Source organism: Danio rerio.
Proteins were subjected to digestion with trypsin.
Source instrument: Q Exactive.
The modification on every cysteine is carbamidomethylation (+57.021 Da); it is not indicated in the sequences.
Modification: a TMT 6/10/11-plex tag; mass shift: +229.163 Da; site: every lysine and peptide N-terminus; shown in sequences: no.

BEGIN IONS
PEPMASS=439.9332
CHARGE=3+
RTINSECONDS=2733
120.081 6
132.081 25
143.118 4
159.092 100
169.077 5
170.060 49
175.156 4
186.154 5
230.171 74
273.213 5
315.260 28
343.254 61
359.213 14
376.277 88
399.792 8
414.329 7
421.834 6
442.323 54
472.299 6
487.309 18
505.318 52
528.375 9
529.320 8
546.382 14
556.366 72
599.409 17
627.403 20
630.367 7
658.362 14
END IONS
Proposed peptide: LVNAWEK
Conf.: very strong, 99%
Formula: C56[13C]8H102N12[15N]2O15
Monoisotopic mass: 1316.7858 Da
Explained intensity: 77%
Cleavages seen: 6 of 6
Order taken from the database: none
Assigned peaks: {"159.09": "imm W", "230.17": "cleaved tag", "315.26": "a1", "343.25": "b1", "376.28": "y1", "414.33": "a2", "442.32": "b2", "487.31": "y2-H2O", "505.32": "y2", "528.38": "a3", "556.37": "b3", "599.41": "a4", "627.40": "b4"}